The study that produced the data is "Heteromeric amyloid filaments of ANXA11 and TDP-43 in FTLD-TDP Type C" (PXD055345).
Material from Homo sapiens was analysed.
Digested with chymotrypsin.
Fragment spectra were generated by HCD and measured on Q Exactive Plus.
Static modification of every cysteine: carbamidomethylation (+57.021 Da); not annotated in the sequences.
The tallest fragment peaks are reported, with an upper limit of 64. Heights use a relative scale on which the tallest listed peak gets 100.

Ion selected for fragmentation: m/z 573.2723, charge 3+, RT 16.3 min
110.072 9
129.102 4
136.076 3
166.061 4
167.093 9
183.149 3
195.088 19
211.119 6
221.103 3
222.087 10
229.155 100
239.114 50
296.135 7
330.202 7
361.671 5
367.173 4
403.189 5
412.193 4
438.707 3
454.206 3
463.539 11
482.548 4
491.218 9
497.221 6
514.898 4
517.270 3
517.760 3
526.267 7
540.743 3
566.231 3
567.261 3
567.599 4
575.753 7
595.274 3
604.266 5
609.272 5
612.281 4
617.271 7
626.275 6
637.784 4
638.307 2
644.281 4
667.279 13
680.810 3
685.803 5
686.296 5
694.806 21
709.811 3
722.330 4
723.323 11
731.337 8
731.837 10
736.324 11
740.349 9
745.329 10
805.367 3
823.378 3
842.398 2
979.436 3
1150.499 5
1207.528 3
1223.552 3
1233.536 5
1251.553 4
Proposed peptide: THGANADARGEHGNTPL
Match probability: 98%
Chemical formula: C69H108N26O26; Precursor mass error: +1.3 ppm; Backbone bonds with an ion: 9 of 16; Neutral mass: 1716.795 Da
Fragment annotation:
y2: 229.155
y3: 330.202
y10^2: 526.267
y15^2: 740.349
b2: 239.114
b3: 296.135
b4: 367.173
b7: 667.279
b11^2: 540.743
b12^2: 609.272
b13^2: 637.784
b14^2: 694.806
b15^2: 745.329
y15-H2O^2: 731.337
y15-NH3^2: 731.837
b2-H2O: 221.103
b9-H2O^2: 438.707
b14-H2O^2: 685.803
b14-NH3^2: 686.296
b15-H2O^2: 736.324
a2: 211.119
parent-NH3^3: 567.599
internal HG-CO: 167.093
internal HG: 195.088
H immonium: 110.072